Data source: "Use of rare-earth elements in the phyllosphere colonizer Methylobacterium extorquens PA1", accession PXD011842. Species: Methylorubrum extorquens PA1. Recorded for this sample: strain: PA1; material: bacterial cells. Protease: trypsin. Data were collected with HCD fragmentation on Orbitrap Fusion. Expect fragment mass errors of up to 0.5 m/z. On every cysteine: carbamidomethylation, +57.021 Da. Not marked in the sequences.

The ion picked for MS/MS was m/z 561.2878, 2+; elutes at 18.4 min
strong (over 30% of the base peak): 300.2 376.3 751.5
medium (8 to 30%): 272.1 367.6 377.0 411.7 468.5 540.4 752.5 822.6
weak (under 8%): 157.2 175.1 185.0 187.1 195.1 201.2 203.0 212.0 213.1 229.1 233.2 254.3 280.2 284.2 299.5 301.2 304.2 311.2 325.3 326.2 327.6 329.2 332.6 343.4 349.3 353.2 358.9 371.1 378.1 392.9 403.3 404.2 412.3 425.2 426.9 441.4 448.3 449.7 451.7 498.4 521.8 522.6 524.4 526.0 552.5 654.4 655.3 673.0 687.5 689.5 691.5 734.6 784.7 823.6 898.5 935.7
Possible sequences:
1) ADLAPNHVER (99%)
PTMs: none | Error: -1.3 ppm | Share of listed intensity explained: 79% | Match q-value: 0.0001 | Order not fixed by the main ion series: none
Peaks accounted for: y1-H2O = 157.2; y1 = 175.1; b2 = 187.1; a3 = 272.1; b3 = 300.2; y2 = 304.2; a4 = 343.4; b4-H2O = 353.2; y6-H2O++ = 367.6; b4 = 371.1; y6++ = 376.3; y3 = 403.3; y3 iso1 = 404.2; y7++ = 411.7; y8++ or b5 = 468.5; y9++ = 526.0; y4 = 540.4; precursor-H2O++ = 552.5; y5 = 654.4; y5 iso1 = 655.3; y6 = 751.5; y6 iso1 = 752.5; y7 = 822.6; y7 iso1 = 823.6; y8 = 935.7